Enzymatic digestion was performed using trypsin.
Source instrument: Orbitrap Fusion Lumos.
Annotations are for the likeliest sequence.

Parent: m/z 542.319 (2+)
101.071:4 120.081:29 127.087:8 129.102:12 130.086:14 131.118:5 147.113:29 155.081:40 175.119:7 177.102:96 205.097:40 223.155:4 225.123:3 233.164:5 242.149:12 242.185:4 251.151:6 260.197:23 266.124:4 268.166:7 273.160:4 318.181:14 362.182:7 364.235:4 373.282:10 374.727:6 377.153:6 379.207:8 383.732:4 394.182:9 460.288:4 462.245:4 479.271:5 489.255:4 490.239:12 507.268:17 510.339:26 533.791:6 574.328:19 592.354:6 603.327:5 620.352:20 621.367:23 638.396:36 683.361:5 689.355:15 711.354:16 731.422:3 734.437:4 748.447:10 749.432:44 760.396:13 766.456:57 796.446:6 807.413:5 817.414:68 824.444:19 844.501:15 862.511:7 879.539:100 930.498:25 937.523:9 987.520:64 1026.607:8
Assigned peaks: 147.113 = y1 +K, 260.197 = y2 +L, 373.282 = y3 +I, 510.339 = y4 +H, 638.396 = y5 +Q, 766.456 = y6 +Q, 383.732 = y6^2+, 879.539 = y7 +L, 1026.607 = y8 +F, 205.097 = b2 +GF, 318.181 = b3 +L, 711.354 = b6 +QQH, 824.444 = b7 +I, 937.523 = b8 +L, 129.102 = y1-H2O, 130.086 = y1-NH3, 242.185 = y2-H2O, 621.367 = y5-NH3, 749.432 = y6-NH3, 862.511 = y7-NH3, 807.413 = b7-NH3, 177.102 = a2, 683.361 = a6, 796.446 = a7, 223.155 = int. HI-CO, 242.149 = int. LQ, 251.151 = int. HI, 266.124 = int. QH, 364.235 = int. HIL, 379.207 = int. QHI, 394.182 = int. QQH, 507.268 = int. LQQH, 101.071 = imm Q, 120.081 = imm F
ID: GFLQQHILK
Estimated probability: 0.99
Could also be: none in contention
Modified residues: none | Calculated mass: 1082.6237 Da | Bonds covered: 8 of 8 | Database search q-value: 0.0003 | Measured neutral mass: 1082.623 Da | Order taken from the database: none